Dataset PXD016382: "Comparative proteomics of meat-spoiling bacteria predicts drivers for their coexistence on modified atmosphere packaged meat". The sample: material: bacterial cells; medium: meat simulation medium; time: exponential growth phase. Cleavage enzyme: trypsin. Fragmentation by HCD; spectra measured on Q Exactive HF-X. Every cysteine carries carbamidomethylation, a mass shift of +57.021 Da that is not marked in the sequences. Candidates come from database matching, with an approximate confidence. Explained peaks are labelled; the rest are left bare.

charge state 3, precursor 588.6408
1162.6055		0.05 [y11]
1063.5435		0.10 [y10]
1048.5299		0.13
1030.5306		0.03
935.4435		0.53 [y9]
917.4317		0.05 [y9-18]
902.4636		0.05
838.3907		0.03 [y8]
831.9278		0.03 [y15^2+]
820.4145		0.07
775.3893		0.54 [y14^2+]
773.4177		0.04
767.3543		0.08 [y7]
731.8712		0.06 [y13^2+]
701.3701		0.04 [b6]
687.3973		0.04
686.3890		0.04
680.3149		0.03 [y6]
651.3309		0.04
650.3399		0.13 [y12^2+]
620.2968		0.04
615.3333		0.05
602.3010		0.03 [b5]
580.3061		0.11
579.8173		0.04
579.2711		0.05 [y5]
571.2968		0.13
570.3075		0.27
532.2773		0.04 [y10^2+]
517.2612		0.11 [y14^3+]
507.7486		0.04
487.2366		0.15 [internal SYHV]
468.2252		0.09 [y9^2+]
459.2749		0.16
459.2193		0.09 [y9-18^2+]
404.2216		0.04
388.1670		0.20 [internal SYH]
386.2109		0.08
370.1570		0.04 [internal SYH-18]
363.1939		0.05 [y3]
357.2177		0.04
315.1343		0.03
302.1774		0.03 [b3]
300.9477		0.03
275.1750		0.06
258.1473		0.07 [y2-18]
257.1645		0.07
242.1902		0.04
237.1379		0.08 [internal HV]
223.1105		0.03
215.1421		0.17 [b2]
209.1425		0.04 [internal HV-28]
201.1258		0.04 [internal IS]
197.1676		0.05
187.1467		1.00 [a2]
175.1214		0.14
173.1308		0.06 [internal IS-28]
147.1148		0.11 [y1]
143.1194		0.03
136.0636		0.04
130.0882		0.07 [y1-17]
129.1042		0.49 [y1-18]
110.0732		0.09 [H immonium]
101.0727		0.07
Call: TISYHVKPASTSESEK
Certainty: 99%
Chemical formula: C76H122N20O28
Theoretical neutral mass: 1762.8737 Da
Intensity explained: 70%
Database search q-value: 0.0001
Observed mass: 1762.901 Da
Probably mixed in: KIDSLTDEQK, 2+, precursor 588.82. Ions: 242.1902 -> b2; 275.1750 -> y2; 357.2177 -> b3; 404.2216 -> y3; 620.2968 -> y5; 773.4177 -> b7; 820.4145 -> y7; 902.4636 -> b8; 1048.5299 -> y9